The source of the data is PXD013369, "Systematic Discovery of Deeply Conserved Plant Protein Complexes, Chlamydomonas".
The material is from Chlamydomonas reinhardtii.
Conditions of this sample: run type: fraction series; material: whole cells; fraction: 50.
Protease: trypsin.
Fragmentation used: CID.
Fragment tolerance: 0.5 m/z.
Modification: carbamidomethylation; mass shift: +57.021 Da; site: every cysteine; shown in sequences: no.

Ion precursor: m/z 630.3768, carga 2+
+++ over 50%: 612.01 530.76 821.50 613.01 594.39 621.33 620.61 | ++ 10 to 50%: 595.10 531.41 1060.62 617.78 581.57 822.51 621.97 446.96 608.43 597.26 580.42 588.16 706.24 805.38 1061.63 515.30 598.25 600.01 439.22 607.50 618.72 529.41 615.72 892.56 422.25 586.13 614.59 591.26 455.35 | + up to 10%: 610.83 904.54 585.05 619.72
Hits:
#1 AKPAAPAPAPVAAK 75%
Matched peaks: b5-17 (422.25); b5 (439.22); y10^2 (446.96); y12^2 (530.76); y13^2 (595.10); b7 (607.50); parent-18^2 (621.33); y9 (821.50); y9+i (822.51); y10 (892.56); y12 (1060.62); y12+i (1061.63)